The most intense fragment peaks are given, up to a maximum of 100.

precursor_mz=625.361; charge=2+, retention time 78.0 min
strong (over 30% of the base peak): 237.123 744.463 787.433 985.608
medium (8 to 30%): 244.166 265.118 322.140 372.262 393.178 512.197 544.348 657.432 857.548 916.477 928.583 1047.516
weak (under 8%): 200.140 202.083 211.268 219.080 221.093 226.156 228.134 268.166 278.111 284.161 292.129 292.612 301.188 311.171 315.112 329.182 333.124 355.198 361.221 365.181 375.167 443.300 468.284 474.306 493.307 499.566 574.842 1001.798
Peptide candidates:
#1 TYGALSLTAKPK: secure
Mods: none; Formula: C57H96N14O17; Calculated monoisotopic mass: 1248.7078 Da; Share of listed intensity explained: 69%; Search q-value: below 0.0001; Protein match: Acetylornithine aminotransferase (argD, P59316); Position in protein: 143-154; Taxon: Chlorobaculum tepidum; Stretches of unproven order: P11-K12
Peak annotations:
237.12: a2
985.61: y10
744.46: y7
322.14: b3
244.17: y2
857.55: y8
265.12: b2
544.35: y5
372.26: y3
657.43: y6
393.18: b4
928.58: y9
443.30: y4
301.19: internal-TAK
200.14: internal-AK
329.18: internal-GALS
375.17: b4-18
292.13: internal-YGA
226.16: y2-18
365.18: a4
574.84: y11^2
221.09: internal-YG
493.31: y10^2

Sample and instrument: The sample is from Chlorobaculum tepidum TLS. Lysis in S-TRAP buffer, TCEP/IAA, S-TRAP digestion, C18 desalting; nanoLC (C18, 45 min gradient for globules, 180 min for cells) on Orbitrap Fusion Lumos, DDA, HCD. Sample details: material: whole cell lysate; time: 20 hours post incubation. The protein sample was treated with trypsin for digestion. Acquired with HCD fragmentation.